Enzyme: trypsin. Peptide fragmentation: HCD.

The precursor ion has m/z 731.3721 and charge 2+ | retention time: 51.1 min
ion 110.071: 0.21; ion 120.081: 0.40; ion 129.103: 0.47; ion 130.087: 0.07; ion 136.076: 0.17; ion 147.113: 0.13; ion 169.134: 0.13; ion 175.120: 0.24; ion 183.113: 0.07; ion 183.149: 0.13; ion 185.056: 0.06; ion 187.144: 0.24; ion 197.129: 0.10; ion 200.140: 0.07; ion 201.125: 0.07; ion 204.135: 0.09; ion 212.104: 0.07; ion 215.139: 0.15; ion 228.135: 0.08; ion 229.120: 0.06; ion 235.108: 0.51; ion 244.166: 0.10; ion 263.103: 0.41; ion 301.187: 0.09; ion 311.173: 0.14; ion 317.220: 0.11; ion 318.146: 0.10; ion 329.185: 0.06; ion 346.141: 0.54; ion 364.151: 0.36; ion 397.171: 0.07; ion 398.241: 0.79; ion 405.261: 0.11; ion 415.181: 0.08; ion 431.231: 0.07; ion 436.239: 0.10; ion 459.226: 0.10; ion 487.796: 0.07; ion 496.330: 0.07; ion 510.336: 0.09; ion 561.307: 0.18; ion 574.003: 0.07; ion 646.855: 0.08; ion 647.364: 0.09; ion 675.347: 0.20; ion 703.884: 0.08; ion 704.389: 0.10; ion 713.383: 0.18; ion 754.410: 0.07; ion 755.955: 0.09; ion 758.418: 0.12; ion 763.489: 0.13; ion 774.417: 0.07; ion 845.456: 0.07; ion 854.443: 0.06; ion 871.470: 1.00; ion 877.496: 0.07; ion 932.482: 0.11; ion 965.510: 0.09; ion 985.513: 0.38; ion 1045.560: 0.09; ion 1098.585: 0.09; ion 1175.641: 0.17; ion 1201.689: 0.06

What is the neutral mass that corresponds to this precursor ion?
Neutral mass: 1460.730 Da; formula: (m/z − 1.00728) × 2.

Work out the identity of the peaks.
y1 +K 147.11
y2 +P 244.17
y3 +G 301.19
y4 +P 398.24
y5 +Y 561.31
y6 +N 675.35
y7 +V 774.42
y8 +P 871.47
y8 2+ 436.24
y9 +N 985.51
b2 +DF 263.10
b3 +T 364.15
y1-H2O 129.10
y1-NH3 130.09
y8-NH3 854.44
b3-H2O 346.14
b4-H2O 459.23
a2 235.11
internal-PV-CO 169.13
internal-TL-CO 187.14
internal-PV 197.13
internal-LN-CO 200.14
internal-NP 212.10
internal-TL 215.14
internal-LN 228.14
internal-NPV 311.17
internal-YPG 318.15
internal-TLN 329.19
immonium F 120.08
immonium Y 136.08

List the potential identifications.
DFTLNPVNYPGPK
Confidence: very high, 99%

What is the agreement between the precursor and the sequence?
Against the calculated m/z of 731.3723, the error is -0.2 ppm.

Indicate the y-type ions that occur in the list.
y1, y2, y3, y4, y5, y6, y7, y8 and y9.